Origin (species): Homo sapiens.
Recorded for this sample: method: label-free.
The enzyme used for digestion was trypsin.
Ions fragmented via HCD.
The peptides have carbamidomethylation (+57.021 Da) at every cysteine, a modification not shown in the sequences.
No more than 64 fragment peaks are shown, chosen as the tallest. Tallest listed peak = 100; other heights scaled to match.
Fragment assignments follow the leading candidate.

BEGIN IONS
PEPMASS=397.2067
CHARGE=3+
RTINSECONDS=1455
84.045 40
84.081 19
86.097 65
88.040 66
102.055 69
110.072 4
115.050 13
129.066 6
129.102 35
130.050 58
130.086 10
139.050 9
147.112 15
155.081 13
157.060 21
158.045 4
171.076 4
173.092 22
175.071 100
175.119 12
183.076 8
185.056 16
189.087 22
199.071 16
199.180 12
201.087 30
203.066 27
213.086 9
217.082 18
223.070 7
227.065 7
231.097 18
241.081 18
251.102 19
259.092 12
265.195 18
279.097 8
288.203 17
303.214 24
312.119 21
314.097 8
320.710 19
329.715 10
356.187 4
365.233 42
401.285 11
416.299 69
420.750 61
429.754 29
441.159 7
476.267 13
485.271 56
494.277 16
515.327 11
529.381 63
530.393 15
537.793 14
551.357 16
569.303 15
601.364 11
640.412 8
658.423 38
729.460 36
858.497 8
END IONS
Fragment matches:
- 84.045: E-18 immonium
- 84.081: K-17 immonium
- 86.097: L/I immonium
- 88.040: a1
- 102.055: E immonium
- 129.102: y1-18
- 130.086: y1-17
- 147.112: y1
- 173.092: internal-EA-28
- 175.071: a2
- 183.076: internal-EA-18
- 185.056: b2-18
- 189.087: internal-SE-28
- 199.071: internal-SE-18
- 201.087: internal-EA
- 203.066: b2
- 217.082: internal-SE
- 231.097: internal-EE-28
- 241.081: internal-EE-18
- 259.092: internal-EE
- 265.195: y4^2
- 303.214: y2
- 314.097: b3-18
- 320.710: y5-18^2
- 329.715: y5^2
- 365.233: y6^2
- 416.299: y3
- 420.750: y7-18^2
- 429.754: y7^2
- 485.271: y8-18^2
- 494.277: y8^2
- 529.381: y4
- 537.793: y9^2
- 640.412: y5-18
- 658.423: y5
- 729.460: y6
- 858.497: y7
Putative peptide: DSEEAEIIRK, 0.99
Monoisotopic mass: 1188.5986 Da
Mass error: -0.3 ppm
Share of listed intensity explained: 77%
Bond coverage: 9 of 9
Organism: Homo sapiens
Neutral mass: 1188.598 Da